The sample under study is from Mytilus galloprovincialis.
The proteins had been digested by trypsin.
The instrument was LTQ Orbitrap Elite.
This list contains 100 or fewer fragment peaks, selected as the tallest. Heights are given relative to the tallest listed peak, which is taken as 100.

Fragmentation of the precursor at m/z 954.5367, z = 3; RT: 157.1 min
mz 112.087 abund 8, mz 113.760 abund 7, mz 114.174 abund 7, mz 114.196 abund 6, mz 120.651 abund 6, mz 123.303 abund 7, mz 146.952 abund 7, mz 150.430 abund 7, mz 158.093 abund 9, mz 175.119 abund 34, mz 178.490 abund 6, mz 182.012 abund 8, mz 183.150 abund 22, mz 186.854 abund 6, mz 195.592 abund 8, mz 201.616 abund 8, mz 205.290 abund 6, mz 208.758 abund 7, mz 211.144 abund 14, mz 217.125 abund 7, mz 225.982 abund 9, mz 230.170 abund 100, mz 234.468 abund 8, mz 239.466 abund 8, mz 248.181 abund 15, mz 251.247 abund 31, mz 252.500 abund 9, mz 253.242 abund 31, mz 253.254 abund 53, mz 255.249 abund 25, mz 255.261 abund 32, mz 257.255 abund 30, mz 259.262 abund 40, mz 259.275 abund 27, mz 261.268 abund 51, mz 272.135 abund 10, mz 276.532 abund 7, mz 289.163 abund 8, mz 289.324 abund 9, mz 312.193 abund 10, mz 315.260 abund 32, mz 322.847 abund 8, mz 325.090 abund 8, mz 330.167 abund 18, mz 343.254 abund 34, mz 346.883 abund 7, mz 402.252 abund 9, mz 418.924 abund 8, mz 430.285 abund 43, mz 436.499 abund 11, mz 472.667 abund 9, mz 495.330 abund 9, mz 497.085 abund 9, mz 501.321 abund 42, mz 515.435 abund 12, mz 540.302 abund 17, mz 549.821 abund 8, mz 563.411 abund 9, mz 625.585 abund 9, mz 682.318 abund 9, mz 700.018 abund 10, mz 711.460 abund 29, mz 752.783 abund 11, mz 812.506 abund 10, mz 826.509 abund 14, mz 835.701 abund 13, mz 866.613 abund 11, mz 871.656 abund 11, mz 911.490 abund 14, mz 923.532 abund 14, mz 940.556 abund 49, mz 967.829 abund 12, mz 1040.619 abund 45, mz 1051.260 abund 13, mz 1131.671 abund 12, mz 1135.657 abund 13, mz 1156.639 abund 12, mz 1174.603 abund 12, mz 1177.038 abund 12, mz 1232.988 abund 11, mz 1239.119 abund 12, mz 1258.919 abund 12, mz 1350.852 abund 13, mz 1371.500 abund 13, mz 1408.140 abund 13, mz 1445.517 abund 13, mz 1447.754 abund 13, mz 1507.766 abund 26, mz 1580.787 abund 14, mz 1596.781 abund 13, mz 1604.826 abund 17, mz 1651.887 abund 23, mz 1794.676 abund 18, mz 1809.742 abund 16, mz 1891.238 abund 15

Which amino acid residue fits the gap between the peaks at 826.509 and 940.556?
The peaks are 114.047 apart, matching asparagine (N) with residue mass 114.043.

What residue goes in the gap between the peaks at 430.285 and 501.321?
Observed difference: 71.036. Matching residue: alanine (A). Residue mass: 71.037.

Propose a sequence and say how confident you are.
[TMT6plex]-ISAPITIDVTPPDRTDNPITLINR
Conf.: confident, 99%

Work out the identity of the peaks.
112.087 R-NH3 immonium | 158.093 y1-NH3 | 175.119 y1 | 230.170 intact tag | 272.135 y2-NH3 | 289.163 y2 | 312.193 internal PIT | 315.260 a1 | 330.167 internal TID | 343.254 b1 | 430.285 b2 | 501.321 b3 | 540.302 internal PITID | 682.318 internal PPDRTD | 711.460 b5 | 812.506 b6 | 826.509 y7 | 911.490 y16++ | 923.532 y8-NH3 | 940.556 y8 | 1040.619 b8 | 1156.639 y10 | 1604.826 y14-NH3

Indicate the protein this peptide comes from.
Polycystin 2 (MGAL_10B040037, A0A8B6GBR6), residues 87 to 110 (other genes whose proteins hold it: 1).

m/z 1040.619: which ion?
What appears at m/z 1040.619 is b8, namely the first 8 residues (ISAPITID), charge 1+.

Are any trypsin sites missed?
missed=1; after R14.